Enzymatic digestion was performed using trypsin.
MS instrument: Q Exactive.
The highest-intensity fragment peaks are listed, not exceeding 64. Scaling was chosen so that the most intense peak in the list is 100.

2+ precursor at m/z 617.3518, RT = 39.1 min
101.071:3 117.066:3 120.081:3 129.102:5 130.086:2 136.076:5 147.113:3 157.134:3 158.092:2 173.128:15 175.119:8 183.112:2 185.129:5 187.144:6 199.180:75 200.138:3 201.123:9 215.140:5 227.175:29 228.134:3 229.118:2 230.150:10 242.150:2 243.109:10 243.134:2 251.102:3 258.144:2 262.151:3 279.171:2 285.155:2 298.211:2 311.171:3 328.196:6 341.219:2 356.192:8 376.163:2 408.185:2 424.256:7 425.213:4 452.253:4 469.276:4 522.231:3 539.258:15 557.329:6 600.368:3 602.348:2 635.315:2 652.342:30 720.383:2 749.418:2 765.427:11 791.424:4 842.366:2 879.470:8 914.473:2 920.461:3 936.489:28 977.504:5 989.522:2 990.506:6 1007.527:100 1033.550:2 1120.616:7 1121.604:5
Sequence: IIAGNIINYSR (confidence 99%)
PTMs: none; Chemical formula: C55H92N16O16; Calculated monoisotopic mass: 1232.6877 Da; Explained intensity: 75%; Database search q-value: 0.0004
Peak labels: 136.076 (immonium Y), 157.134 (int(IA-CO)), 158.092 (y1-NH3), 175.119 (y1), 185.129 (int(IA)), 199.180 (a2), 200.138 (int(NI-CO)), 227.175 (b2), 228.134 (int(NI)), 242.150 (int(IAG)), 243.109 (int(AGN)), 251.102 (int(YS)), 262.151 (y2), 285.155 (int(GNI)), 298.211 (b3), 341.219 (int(NII)), 356.192 (int(IAGN)), 408.185 (y3-NH3), 425.213 (y3), 452.253 (b5-NH3), 469.276 (b5), 522.231 (y4-NH3), 539.258 (y4), 635.315 (y5-NH3), 652.342 (y5), 765.427 (y6), 879.470 (y7), 936.489 (y8), 989.522 (y9-H2O), 990.506 (y9-NH3), 1007.527 (y9), 1120.616 (y10)